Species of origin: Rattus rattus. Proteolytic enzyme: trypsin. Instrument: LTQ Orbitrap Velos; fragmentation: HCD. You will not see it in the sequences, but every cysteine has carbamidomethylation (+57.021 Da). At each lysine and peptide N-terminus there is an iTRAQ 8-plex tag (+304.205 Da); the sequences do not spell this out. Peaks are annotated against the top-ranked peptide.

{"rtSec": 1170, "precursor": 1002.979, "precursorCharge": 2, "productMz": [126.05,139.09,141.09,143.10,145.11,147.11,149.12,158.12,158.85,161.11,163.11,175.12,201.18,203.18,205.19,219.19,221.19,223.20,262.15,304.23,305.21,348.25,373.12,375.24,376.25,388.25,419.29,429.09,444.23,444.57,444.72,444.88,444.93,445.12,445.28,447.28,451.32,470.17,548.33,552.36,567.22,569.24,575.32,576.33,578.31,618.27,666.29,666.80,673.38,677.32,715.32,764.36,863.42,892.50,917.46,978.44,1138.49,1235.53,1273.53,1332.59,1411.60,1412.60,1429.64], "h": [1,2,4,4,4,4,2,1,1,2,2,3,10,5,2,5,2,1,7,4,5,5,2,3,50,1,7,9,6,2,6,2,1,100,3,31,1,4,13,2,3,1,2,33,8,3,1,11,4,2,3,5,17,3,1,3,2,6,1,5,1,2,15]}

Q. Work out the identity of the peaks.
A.
| m/z | ion |
|---|---|
| 175.12 | y1 +R |
| 262.15 | y2 +S |
| 677.32 | y6 |
| 764.36 | y7 +S |
| 863.42 | y8 +V |
| 978.44 | y9 +D |
| 1138.49 | y10 +C |
| 1235.53 | y11 +P |
| 618.27 | y11²⁺ |
| 1332.59 | y12 +P |
| 666.80 | y12²⁺ |
| 715.32 | y13²⁺ +P |
| 376.25 | b1 +A |
| 447.28 | b2 +A |
| 576.33 | b3 +E |
| 673.38 | b4 +P |
| 1412.60 | y13-NH3 |
| 348.25 | a1 |
| 419.29 | a2 |
| 548.33 | a3 |
| 373.12 | int PCD |
| 470.17 | int PPCD |
| 567.22 | int PPPCD |
| 569.24 | int PPCDV |
| 666.29 | int PPPCDV |
| 305.21 | tag ion |

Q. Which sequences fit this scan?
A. {"AAEPPPCDVSTGQESR": "99%"}

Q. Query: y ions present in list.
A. y1, y2, y6, y7, y8, y9, y10, y11, y12 and y13.

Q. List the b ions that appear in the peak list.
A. b1, b2, b3 and b4.

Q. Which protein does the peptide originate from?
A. Transmembrane 7 superfamily member 3 (Tm7sf3, Q5FVF4, Rattus norvegicus), residues 169 to 184; number of other genes with the same peptide: 1.

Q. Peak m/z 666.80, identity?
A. The peak at m/z 666.80 is y12²⁺: the last 12 residues (PPCDVSTGQESR), charge 2+.